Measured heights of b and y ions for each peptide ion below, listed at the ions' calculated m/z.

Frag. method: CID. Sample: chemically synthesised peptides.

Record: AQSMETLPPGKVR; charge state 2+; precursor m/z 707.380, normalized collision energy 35
200.103	1	b2
274.187	9	y2
287.135	19	b3
327.208	11	y6^2+
402.282	15	y3
418.175	13	b4
434.274	13	y8^2+
459.304	18	y4
547.218	30	b5
556.357	81	y5
564.316	86	y10^2+
607.832	143	y11^2+
620.324	11	b12^2+
648.266	94	b6
653.409	999	y6
761.350	122	b7
766.493	115	y7
858.403	11	b8
867.541	137	y8
955.455	13	b9
996.584	95	y9
1012.477	9	b10
1127.624	29	y10
1140.572	12	b11
1214.656	55	y11
1239.640	36	b12

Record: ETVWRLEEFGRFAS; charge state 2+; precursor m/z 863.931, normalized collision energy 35
324.155	8	y3
330.166	12	b3
407.198	2	y7^2+
480.257	29	y4
516.245	6	b4
522.261	8	b8^2+
528.261	14	y9^2+
537.278	55	y5
606.312	29	y10^2+
624.306	9	b10^2+
672.346	125	b5
684.346	515	y6
699.352	92	y11^2+
702.357	418	b11^2+
748.886	48	y12^2+
775.891	170	b12^2+
785.430	81	b6
799.410	666	y13^2+
811.410	999	b13^2+
813.389	277	y7
914.473	254	b7
942.432	110	y8
1043.516	424	b8
1055.516	242	y9
1190.584	60	b9
1211.617	10	y10
1247.605	52	b10
1397.696	4	y11
1403.707	1	b11
1496.765	1	y12

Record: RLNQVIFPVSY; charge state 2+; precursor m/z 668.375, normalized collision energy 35
269.113	140	y2
270.192	13	b2
306.185	1	b5^2+
362.727	3	b6^2+
368.182	5	y3
384.235	3	b3
436.261	22	b7^2+
465.234	662	y4
484.787	79	b8^2+
512.294	25	b4
534.322	61	b9^2+
577.838	320	b10^2+
611.362	68	b5
612.303	671	y5
724.446	722	b6
725.387	232	y6
824.455	13	y7
871.515	999	b7
952.514	3	y8
968.568	2	b8
1066.557	3	y9
1067.636	245	b9
1154.668	18	b10
1179.641	1	y10

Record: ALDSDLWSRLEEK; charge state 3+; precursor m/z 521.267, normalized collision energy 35
185.128	999	b2
203.103	13	y3^2+
276.155	132	y2
300.155	213	b3
337.695	8	y5^2+
381.211	45	y6^2+
387.187	68	b4
405.198	14	y3
474.251	104	y7^2+
502.214	107	b5
530.793	233	y8^2+
579.301	24	b10^2+
588.306	252	y9^2+
615.298	40	b6
631.822	914	y10^2+
643.822	80	b11^2+
674.383	11	y5
708.344	23	b12^2+
745.878	906	y12^2+
761.415	10	y6
801.378	16	b7
947.495	1	y7
1044.511	2	b9
1157.595	1	b10

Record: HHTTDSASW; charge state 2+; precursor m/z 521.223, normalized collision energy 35
205.097	491	y1
239.114	1	b4^2+
275.125	67	b2
292.129	606	y2
296.627	2	b5^2+
340.143	9	b6^2+
363.166	33	y3
375.662	98	b7^2+
376.173	98	b3
419.178	297	b8^2+
450.198	44	y4
452.693	1	y8^2+
477.220	23	b4
565.225	21	y5
592.247	99	b5
666.273	23	y6
679.279	71	b6
750.317	712	b7
767.321	31	y7
837.349	999	b8
904.380	3	y8

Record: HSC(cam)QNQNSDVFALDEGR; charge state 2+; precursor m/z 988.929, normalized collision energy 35
361.183	510	y3
385.129	31	b3
453.738	6	y8^2+
476.210	388	y4
478.686	4	b8^2+
511.251	3	y9^2+
513.187	88	b4
536.199	8	b9^2+
589.294	325	y5
627.230	116	b5
659.267	11	b11^2+
660.331	539	y6
751.328	10	b13^2+
755.289	157	b6
796.869	14	y14^2+
807.400	894	y7
869.332	153	b7
873.363	20	b15^2+
876.884	74	y15^2+
901.874	15	b16^2+
906.468	999	y8
920.400	108	y16^2+
956.364	186	b8
1021.495	200	y9
1071.391	614	b9
1108.527	335	y10
1170.459	362	b10
1222.570	483	y11
1317.528	328	b11
1350.628	131	y12
1388.565	250	b12
1464.671	274	y13
1501.649	328	b13
1592.730	167	y14
1616.676	437	b14
1745.718	132	b15
1752.761	331	y15
1802.740	21	b16
1839.793	105	y16

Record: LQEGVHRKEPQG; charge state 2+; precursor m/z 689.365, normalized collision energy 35
242.150	60	b2
301.151	309	y3
504.273	250	y9^2+
539.294	103	b9^2+
587.820	66	b10^2+
651.849	116	b11^2+
664.341	138	b6
714.389	151	y6
851.448	204	y7
948.537	730	b8
950.517	38	y8
1007.538	496	y9
1077.580	999	b9
1136.581	123	y10

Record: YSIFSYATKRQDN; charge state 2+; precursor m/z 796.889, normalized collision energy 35
251.103	14	b2
376.146	9	y3
381.199	8	y6^2+
498.249	18	y8^2+
532.247	112	y4
541.765	44	y9^2+
598.287	5	b5
615.299	129	y10^2+
660.342	63	y5
671.841	176	y11^2+
673.349	65	b11^2+
715.357	62	y12^2+
730.862	999	b12^2+
761.350	119	b6
761.390	119	y6
832.388	138	b7
832.427	138	y7
933.435	11	b8
995.490	141	y8
1061.530	19	b9
1082.522	234	y9
1217.631	52	b10
1229.591	81	y10
1342.675	10	y11

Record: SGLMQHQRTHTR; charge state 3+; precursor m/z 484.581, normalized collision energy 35
145.061	5	b2
175.119	17	y1
207.116	1	y3^2+
258.145	110	b3
276.167	6	y2
335.691	55	y5^2+
389.185	40	b4
391.684	4	b7^2+
399.720	202	y6^2+
413.226	30	y3
468.250	340	y7^2+
469.735	82	b8^2+
514.273	37	y4
517.244	11	b5
520.259	19	b9^2+
532.279	441	y8^2+
597.799	999	y9^2+
639.312	10	b11^2+
654.303	259	b6
654.341	259	y10^2+
682.852	59	y11^2+
782.361	23	b7
798.433	4	y6

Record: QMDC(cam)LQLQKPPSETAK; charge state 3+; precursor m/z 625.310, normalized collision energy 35
218.150	4	y2
260.106	17	b2
316.666	8	y6^2+
319.198	45	y3
365.193	322	y7^2+
375.133	75	b3
429.240	416	y8^2+
448.240	9	y4
493.269	123	y9^2+
535.164	29	b4
535.272	29	y5
549.811	587	y10^2+
573.276	7	b9^2+
613.841	661	y11^2+
621.802	7	b10^2+
632.325	142	y6
648.248	16	b5
670.328	428	b11^2+
670.383	428	y12^2+
713.844	7	b12^2+
729.378	999	y7
750.398	265	y13^2+
776.307	15	b6
778.366	8	b13^2+
807.911	760	y14^2+
828.890	4	b14^2+
857.473	58	y8
864.408	54	b15^2+
873.432	130	y15^2+
889.391	12	b7
985.531	13	y9
1017.449	21	b8
1098.615	6	y10
1145.544	5	b9

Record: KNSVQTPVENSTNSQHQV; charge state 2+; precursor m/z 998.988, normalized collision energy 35
330.177	5	b3
383.204	107	y3
429.246	43	b4
492.261	1	b9^2+
511.262	29	y4
549.283	7	b10^2+
557.304	92	b5
592.799	2	b11^2+
598.294	76	y5
643.323	1	b12^2+
658.352	180	b6
670.315	8	y12^2+
700.344	1	b13^2+
712.337	107	y6
720.839	13	y13^2+
743.860	18	b14^2+
755.405	21	b7
784.869	12	y14^2+
813.385	83	y7
834.403	17	y15^2+
854.473	220	b8
876.419	355	b16^2+
877.919	45	y16^2+
900.417	189	y8
934.940	118	y17^2+
940.448	771	b17^2+
983.516	194	b9
1014.460	190	y9
1097.559	97	b10
1143.503	226	y10
1184.591	34	b11
1242.571	30	y11
1285.638	71	b12
1339.624	999	y12
1399.681	98	b13
1440.671	320	y13
1486.713	34	b14
1568.730	76	y14
1614.772	149	b15
1667.798	23	y15
1751.831	42	b16
1754.830	45	y16
1868.873	9	y17
1879.889	1	b17

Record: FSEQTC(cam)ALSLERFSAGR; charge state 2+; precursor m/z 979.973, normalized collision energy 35
303.178	14	y3
364.150	55	b3
390.210	67	y4
468.257	34	y8^2+
492.209	56	b4
511.773	55	y9^2+
537.278	537	y5
568.315	17	y10^2+
593.257	66	b5
683.848	74	y12^2+
693.379	352	y6
734.372	173	y13^2+
753.287	38	b6
785.372	30	b13^2+
798.402	999	y14^2+
822.422	44	y7
824.324	42	b7
828.888	58	b14^2+
862.923	129	y15^2+
864.406	41	b15^2+
906.439	178	y16^2+
935.506	180	y8
937.408	112	b8
1022.538	59	y9
1024.440	9	b9
1135.622	91	y10
1137.525	10	b10
1206.659	52	y11
1266.567	39	b11
1366.690	7	y12
1422.668	118	b12
1467.737	49	y13
1569.737	31	b13
1595.796	4	y14
1656.769	71	b14
1727.806	19	b15
1784.827	213	b16

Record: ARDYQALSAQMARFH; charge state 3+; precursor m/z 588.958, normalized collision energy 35
172.090	1	b3^2+
228.146	18	b2
230.127	7	y3^2+
265.645	7	y4^2+
303.145	55	y2
317.651	22	b5^2+
331.166	70	y5^2+
343.172	16	b3
353.169	69	b6^2+
395.195	76	y6^2+
409.711	83	b7^2+
430.713	103	y7^2+
453.227	82	b8^2+
459.246	101	y3
474.229	175	y8^2+
488.746	39	b9^2+
506.236	16	b4
530.283	416	y4
552.775	42	b10^2+
566.290	57	y10^2+
618.296	57	b11^2+
630.319	7	y11^2+
634.294	80	b5
653.814	20	b12^2+
661.324	539	y5
705.331	290	b6
731.865	410	b13^2+
769.364	55	y13^2+
789.382	314	y6
805.399	999	b14^2+
818.416	231	b7
847.415	28	y14^2+
860.420	117	y7
905.448	116	b8
947.452	198	y8
976.485	99	b9
1060.536	7	y9
1104.543	53	b10
1131.573	2	y10
1235.584	6	b11
1306.621	2	b12